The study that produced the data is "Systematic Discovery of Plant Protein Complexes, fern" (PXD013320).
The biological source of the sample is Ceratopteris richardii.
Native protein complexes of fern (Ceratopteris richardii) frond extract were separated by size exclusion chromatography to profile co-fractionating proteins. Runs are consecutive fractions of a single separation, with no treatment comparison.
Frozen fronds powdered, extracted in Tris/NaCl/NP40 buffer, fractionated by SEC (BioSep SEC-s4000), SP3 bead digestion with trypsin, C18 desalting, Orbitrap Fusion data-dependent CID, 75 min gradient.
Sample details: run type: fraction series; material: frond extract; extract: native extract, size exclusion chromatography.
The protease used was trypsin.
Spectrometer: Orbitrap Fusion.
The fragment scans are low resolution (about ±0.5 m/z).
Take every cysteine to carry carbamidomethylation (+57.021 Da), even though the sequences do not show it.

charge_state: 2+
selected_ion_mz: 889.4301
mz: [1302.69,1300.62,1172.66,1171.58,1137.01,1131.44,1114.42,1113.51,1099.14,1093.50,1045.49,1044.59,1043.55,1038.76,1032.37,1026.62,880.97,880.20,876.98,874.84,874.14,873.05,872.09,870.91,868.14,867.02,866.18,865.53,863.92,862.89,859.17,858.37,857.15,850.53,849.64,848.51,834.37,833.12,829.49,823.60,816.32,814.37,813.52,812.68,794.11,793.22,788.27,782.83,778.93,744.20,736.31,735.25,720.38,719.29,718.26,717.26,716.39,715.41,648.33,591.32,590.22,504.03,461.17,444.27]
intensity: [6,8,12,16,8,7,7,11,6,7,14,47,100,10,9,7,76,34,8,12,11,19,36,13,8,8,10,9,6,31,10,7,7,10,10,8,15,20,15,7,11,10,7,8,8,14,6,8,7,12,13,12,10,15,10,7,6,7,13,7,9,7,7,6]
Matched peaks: 591.32 y5; 648.33 y6; 719.29 y7; 1043.55 y10; 1171.58 y11; 1300.62 y12; 735.25 b5; 461.17 b3-NH3; 590.22 b4-NH3; 717.26 b5-H2O; 718.26 b5-NH3; 814.37 b6-H2O; 1113.51 b9-NH3; 816.32 y8-NH3 or y14-H2O²⁺; 880.20 precursor-H2O²⁺; 1044.59 y10+i; 1114.42 b9-NH3+i; 1172.66 y11+i
Top hit: QYWEQPINAGSISER (confidence 99%)
Modifications: none | Monoisotopic mass: 1776.8431 Da | Share of listed intensity explained: 38% | Backbone bonds with an ion: 6 of 14 | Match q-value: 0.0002 | From protein: Uncharacterized protein (KP509_36G003400, A0A8T2QAA8) | Neutral mass: 1776.846 Da | Order taken from the database: Q1-W3, P6-N8, S11-R15